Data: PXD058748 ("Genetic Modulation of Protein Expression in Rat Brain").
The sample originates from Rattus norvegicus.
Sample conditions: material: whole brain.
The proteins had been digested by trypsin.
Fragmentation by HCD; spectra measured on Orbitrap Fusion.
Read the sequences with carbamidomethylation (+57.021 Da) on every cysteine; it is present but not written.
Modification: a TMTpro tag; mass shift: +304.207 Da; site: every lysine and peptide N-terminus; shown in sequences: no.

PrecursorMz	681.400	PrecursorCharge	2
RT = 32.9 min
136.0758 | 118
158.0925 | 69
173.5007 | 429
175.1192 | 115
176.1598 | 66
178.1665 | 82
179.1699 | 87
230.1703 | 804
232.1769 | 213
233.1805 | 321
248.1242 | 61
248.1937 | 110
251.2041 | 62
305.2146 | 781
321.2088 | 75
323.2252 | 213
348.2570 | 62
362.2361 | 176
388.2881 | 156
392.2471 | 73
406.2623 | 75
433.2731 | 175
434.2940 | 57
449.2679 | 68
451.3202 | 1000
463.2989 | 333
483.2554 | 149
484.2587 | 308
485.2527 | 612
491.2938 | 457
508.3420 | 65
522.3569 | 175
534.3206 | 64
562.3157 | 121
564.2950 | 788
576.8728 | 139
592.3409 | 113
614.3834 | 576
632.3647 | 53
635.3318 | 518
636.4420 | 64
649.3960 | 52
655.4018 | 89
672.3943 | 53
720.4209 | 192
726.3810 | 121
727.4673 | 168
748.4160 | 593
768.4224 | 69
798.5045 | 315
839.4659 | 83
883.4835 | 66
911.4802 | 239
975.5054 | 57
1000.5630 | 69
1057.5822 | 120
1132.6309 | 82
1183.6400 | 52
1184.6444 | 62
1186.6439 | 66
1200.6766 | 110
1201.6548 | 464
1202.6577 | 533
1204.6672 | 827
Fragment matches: 136.0758 (Y immonium) | 305.2146 (cleaved tag) | 362.2361 (b1) | 434.2940 (y1-NH3) | 449.2679 (b2) | 451.3202 (y1) | 564.2950 (b3) | 614.3834 (y2) | 635.3318 (b4) | 672.3943 (p-H2O^2) | 720.4209 (a5) | 727.4673 (y3) | 748.4160 (b5) | 798.5045 (y4) | 883.4835 (a6) | 911.4802 (b6) | 1000.5630 (y6)
Rank 1: GSDALYK [99%]
Mods: only the fixed ones
Molecular formula: C49[13C]14H102N10[15N]4O18
Neutral mass: 1360.785 Da
Stretches of unproven order: none